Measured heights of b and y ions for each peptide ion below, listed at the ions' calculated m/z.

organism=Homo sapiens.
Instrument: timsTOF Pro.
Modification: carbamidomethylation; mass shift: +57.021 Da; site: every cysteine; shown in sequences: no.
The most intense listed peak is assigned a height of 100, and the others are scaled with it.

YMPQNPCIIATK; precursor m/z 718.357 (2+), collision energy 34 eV
- 248.160=100 y2
- 295.111=17 b2
- 319.198=61 y3
- 432.282=66 y4
- 520.222=35 b4
- 705.396=47 y6
- 802.449=46 y7
- 916.492=33 y8
- 1044.551=33 y9
- 1141.603=58 y10

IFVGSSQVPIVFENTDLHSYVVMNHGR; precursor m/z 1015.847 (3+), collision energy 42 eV
- 261.160=53 b2
- 417.250=44 b4
- 531.761=81 y9(2+)
- 719.372=31 b7
- 818.441=48 b8
- 886.413=32 y15(2+)
- 975.483=67 y8
- 1009.481=9 y17(2+)
- 1114.549=100 y19(2+)
- 1164.084=10 y20(2+)
- 1199.574=17 y10
- 1228.113=25 y21(2+)
- 1271.629=19 y22(2+)
- 1312.658=11 y11
- 1343.656=24 y24(2+)
- 1393.190=8 y25(2+)

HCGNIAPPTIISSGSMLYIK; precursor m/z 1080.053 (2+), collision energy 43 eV
- 423.260=96 y3
- 582.245=100 b5
- 653.282=76 b6
- 754.417=75 y6
- 985.502=43 y9
- 1098.586=13 y10
- 1211.670=41 y11
- 1506.824=50 y14

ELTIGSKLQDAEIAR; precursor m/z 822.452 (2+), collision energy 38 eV
- 344.182=100 b3
- 457.266=79 b4
- 559.320=21 y5
- 729.414=29 b7
- 842.498=60 b8
- 1187.638=26 y11

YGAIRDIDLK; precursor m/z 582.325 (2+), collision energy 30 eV
- 260.197=77 y2
- 375.224=47 y3
- 488.308=40 y4
- 603.335=40 y5
- 676.341=28 b6
- 759.436=46 y6
- 789.425=35 b7
- 872.520=25 y7
- 904.452=100 b8
- 943.557=52 y8
- 1000.579=35 y9
- 1017.536=38 b9

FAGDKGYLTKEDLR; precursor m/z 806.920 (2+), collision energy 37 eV
- 288.203=100 y2
- 391.161=73 b4
- 403.230=28 y3
- 519.256=62 b5
- 660.367=18 y5
- 739.341=40 b7
- 761.415=51 y6
- 852.425=71 b8
- 874.499=37 y7
- 953.473=58 b9
- 1037.563=10 y8
- 1094.584=24 y9
- 1222.679=30 y10
- 1325.637=51 b12

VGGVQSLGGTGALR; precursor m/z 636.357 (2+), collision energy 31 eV
- 214.119=50 b3
- 288.203=37 y2
- 313.187=36 b4
- 416.262=49 y4
- 441.246=70 b5
- 517.309=18 y5
- 528.278=36 b6
- 574.331=24 y6
- 631.352=100 y7
- 641.362=28 b7
- 698.383=36 b8
- 744.436=30 y8
- 831.468=36 y9
- 959.527=34 y10
- 1058.595=29 y11
- 1115.617=12 y12
- 1172.638=14 y13

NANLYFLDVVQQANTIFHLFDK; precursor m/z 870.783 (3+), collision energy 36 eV
- 300.130=18 b3
- 409.208=43 y3
- 413.214=63 b4
- 522.292=41 y4
- 567.801=52 y9(2+)
- 576.278=18 b5
- 659.351=29 y5
- 723.346=23 b6
- 731.378=24 y12(2+)
- 836.430=13 b7
- 944.502=38 y16(2+)
- 1018.036=57 y17(2+)
- 1020.551=21 y8
- 1050.526=18 b9
- 1099.568=100 y18(2+)
- 1101.571=20 b19(2+)
- 1134.594=40 y9
- 1156.110=51 y19(2+)
- 1205.631=7 y10
- 1213.131=41 y20(2+)
- 1248.650=39 y21(2+)
- 1333.690=30 y11
- 1461.749=24 y12
- 1476.748=9 b13
- 1560.817=18 y13

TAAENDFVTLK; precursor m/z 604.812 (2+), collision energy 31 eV
- 260.197=42 y2
- 361.245=100 y3
- 373.172=45 b4
- 460.313=42 y4
- 487.215=29 b5
- 602.242=52 b6
- 607.381=25 y5
- 722.408=35 y6
- 836.451=21 y7
- 965.494=43 y8
- 1036.531=73 y9
- 1107.568=16 y10

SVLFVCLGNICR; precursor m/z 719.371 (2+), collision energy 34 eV
- 300.192=72 b3
- 562.277=74 y4
- 619.298=80 y5
- 732.382=60 y6
- 892.413=98 y7
- 991.481=100 y8
- 1138.550=34 y9

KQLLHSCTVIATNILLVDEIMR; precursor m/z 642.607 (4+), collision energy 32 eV
- 370.245=33 b3
- 419.243=14 y3
- 483.329=15 b4
- 534.287=14 b9(2+)
- 548.286=24 y4
- 590.829=29 b10(2+)
- 626.348=43 b11(2+)
- 663.313=15 y5
- 676.871=18 b12(2+)
- 733.893=39 b13(2+)
- 762.381=100 y6
- 790.435=27 b14(2+)
- 875.466=46 y7
- 988.550=42 y8
- 1067.567=35 b9
- 1180.651=34 b10
- 1251.688=13 b11
- 1466.778=15 b13